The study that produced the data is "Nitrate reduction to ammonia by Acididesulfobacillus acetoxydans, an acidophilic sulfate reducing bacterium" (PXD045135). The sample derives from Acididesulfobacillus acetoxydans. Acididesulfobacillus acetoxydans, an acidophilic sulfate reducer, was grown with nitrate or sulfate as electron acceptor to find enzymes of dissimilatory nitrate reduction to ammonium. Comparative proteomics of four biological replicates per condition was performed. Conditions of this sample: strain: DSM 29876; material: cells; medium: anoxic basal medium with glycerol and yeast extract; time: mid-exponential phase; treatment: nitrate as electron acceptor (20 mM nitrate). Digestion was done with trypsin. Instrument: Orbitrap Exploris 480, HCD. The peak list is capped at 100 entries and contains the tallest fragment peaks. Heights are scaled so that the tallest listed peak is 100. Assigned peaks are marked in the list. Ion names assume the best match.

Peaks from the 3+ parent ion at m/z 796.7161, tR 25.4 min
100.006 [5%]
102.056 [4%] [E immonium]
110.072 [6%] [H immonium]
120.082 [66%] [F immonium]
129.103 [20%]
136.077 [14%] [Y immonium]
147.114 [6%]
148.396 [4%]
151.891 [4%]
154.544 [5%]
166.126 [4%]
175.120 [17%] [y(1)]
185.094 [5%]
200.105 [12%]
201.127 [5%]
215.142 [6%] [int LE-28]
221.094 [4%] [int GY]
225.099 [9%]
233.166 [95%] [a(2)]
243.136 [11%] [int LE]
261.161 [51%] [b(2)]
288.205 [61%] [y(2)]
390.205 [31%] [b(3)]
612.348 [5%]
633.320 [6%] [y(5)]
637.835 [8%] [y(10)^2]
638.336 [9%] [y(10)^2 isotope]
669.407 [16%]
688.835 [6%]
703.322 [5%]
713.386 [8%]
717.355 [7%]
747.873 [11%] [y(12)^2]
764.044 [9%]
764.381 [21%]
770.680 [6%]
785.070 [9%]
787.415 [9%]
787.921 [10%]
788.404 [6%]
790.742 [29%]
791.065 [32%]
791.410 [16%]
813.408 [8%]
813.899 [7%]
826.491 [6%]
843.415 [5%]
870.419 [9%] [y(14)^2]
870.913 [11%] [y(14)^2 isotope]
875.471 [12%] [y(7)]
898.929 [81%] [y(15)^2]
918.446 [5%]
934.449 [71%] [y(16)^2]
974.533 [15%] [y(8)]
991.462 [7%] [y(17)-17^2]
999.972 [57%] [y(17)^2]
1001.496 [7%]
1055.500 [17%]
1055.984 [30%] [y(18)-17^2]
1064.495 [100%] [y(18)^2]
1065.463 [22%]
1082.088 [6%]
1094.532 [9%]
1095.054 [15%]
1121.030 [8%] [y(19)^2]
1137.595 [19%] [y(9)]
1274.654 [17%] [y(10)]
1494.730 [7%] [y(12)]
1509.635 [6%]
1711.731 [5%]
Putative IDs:
  FLEMAGNMGYHYVNKTEDIR - almost certain, 99%
Mass error: +9.5 ppm
Matched intensity: 68%
Taxon: Acididesulfobacillus acetoxydans
Residues the ladder does not order: N7-M8, G9-Y10, N14-K15, T16-D18